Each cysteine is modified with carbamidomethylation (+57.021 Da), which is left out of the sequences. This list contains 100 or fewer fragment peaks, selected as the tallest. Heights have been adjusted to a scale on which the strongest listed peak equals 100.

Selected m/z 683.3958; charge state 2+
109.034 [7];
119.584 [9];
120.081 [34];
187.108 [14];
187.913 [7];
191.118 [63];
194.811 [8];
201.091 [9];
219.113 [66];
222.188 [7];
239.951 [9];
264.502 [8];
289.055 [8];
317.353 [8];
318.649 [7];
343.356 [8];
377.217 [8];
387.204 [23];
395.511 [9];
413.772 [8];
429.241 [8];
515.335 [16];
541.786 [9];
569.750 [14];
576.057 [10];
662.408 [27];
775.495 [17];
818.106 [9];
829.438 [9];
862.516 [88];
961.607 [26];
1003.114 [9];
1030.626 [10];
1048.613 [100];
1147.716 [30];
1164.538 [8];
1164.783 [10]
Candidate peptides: {"AFVSVSLFNILR": "99%"}
Modifications: none
Chemical formula: C65H104N16O16
Mass error: -3.3 ppm
Explained intensity: 63%
Bond coverage: 6 of 11
Protein: ATP-binding cassette sub-family C member 3 (ABCC3, O15438)
Taxon: Homo sapiens
Neutral mass: 1364.777 Da
Fragment ions: 120.08 is imm(F), 187.11 is int. VS, 191.12 is a2, 219.11 is b2, 387.20 is b4-H2O, 515.34 is y4, 662.41 is y5, 775.50 is y6, 862.52 is y7, 1030.63 is y9-H2O, 1048.61 is y9

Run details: The material is from Homo sapiens. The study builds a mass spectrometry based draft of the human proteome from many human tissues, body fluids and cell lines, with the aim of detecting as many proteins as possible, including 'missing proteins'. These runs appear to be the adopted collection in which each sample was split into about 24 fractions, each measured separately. Proteins were proteolysed with trypsin. MS/MS fragmentation: HCD.